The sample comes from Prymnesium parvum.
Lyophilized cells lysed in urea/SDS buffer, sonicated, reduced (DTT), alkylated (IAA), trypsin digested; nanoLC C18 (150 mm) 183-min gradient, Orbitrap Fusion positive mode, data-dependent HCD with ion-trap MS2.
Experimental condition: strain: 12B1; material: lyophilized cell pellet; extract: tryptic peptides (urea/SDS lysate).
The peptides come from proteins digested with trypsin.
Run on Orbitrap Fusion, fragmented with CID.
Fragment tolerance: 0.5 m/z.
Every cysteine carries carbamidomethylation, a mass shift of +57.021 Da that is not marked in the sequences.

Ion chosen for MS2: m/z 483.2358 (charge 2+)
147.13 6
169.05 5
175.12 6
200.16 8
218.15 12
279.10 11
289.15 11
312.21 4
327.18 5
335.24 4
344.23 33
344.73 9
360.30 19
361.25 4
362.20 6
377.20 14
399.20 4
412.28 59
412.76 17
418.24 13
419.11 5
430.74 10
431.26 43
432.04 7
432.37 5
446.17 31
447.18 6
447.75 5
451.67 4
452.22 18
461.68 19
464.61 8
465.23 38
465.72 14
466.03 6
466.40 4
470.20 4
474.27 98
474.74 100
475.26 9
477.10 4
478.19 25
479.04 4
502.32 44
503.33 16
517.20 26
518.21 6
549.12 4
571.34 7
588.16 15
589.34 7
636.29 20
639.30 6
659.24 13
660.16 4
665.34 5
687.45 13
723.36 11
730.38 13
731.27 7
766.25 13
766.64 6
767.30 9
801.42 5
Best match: EGGGYAAAAAK (prob. 99%)
Elemental formula: C41H64N12O15 | Error: -4.5 ppm | Bond coverage: 7 of 10 | Protein: Uncharacterized protein (AB1Y20_020023, A0AB34JWE0) | Position in protein: 725-735 | Species: Prymnesium parvum | Precursor neutral mass: 964.457 Da | Residues whose order the peaks leave open: E1-G4
Peak annotations: 147.13: y1, 218.15: y2, 289.15: y3, 360.30: y4, 431.26: y5, 502.32: y6, 665.34: y7, 200.16: y2-H2O, 169.05: b2-H2O, 446.17: b5-H2O, 517.20: b6-H2O, 588.16: b7-H2O, 659.24: b8-H2O, 730.38: b9-H2O, 801.42: b10-H2O, 474.27: prec-H2O^2+, 361.25: y4 13C, 447.18: b5-H2O 13C, 503.33: y6 13C, 518.21: b6-H2O 13C, 589.34: b7-H2O 13C, 660.16: b8-H2O 13C, 731.27: b9-H2O 13C